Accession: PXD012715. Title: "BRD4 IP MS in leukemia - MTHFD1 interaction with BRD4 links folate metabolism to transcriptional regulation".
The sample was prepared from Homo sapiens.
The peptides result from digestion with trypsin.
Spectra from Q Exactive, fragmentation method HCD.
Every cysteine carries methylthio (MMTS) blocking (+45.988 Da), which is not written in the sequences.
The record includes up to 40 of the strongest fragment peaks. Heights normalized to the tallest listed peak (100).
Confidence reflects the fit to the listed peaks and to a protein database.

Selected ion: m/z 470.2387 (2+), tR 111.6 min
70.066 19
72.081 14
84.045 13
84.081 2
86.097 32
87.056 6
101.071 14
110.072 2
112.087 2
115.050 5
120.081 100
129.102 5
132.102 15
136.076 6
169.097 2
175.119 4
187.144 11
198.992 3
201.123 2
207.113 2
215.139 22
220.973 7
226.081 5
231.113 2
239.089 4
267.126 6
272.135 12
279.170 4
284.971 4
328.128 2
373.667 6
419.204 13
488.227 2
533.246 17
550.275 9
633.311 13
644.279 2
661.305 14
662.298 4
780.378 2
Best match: RDFNQFI (confident, 98%)
Mods: none; Calculated monoisotopic mass: 938.4610 Da; Precursor error: +1.9 ppm; Share of listed intensity explained: 64%; Termini: one end was not made by the enzyme
Matched peaks: immonium Q-NH3 (84.05), immonium L/I (86.10), immonium N (87.06), immonium Q (101.07), immonium R-NH3 (112.09), immonium F (120.08), y1 (132.10), b4^2 (267.13), b2 (272.14), y2 (279.17), b3 (419.20), b4 (533.25), a5 (633.31), b5-NH3 (644.28), b5 (661.31)